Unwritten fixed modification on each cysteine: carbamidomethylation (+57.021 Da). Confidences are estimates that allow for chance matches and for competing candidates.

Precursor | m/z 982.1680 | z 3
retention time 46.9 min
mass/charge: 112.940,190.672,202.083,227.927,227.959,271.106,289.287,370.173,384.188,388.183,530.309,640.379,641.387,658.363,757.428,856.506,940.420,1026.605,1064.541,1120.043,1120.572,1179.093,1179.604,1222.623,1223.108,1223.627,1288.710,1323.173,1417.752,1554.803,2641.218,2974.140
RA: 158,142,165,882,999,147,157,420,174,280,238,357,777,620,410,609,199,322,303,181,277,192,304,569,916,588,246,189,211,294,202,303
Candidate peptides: {"VSNSISTQYPVVDHEFDAVVVGAGGAGLR": "fairly high"}
Precursor error: +3.2 ppm; Share of listed intensity explained: 45%; Bond coverage: 12 of 28; Protein: Succinate dehydrogenase [ubiquinone] flavoprotein subunit, mitochondrial (Sdha, G5BPG8); Protein's organism: Heterocephalus glaber; Residues the ladder does not order: V1-S4, T7-Q8, Y9-D13, F16-D17, A18-V19, G22-A23, G24-R29
Fragment matches:
| m/z | ion |
|---|---|
| 202.083 | int(SN) |
| 370.173 | b4-H2O |
| 388.183 | b4 |
| 530.309 | y6 |
| 658.363 | y8 |
| 757.428 | y9 |
| 856.506 | y10 |
| 1026.605 | y12 |
| 1064.541 | y21²⁺ |
| 1120.043 | y22-NH3²⁺ |
| 1179.093 | y23²⁺ |
| 1179.604 | y23²⁺ M+1 |
| 1222.623 | y24²⁺ |
| 1288.710 | y14 |
| 1417.752 | y15 |
| 1554.803 | y16 |

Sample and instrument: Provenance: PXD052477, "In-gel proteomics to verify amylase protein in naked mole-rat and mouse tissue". Organisms in this study: Mus musculus and Heterocephalus glaber. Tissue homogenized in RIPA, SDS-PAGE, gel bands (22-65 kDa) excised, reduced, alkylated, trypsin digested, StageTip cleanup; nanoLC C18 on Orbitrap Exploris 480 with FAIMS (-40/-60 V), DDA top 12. Sample conditions: extract: in-gel tryptic digest. Peptides were produced with trypsin as the protease. The instrument in this experiment was Orbitrap Exploris 480; ions were fragmented by HCD.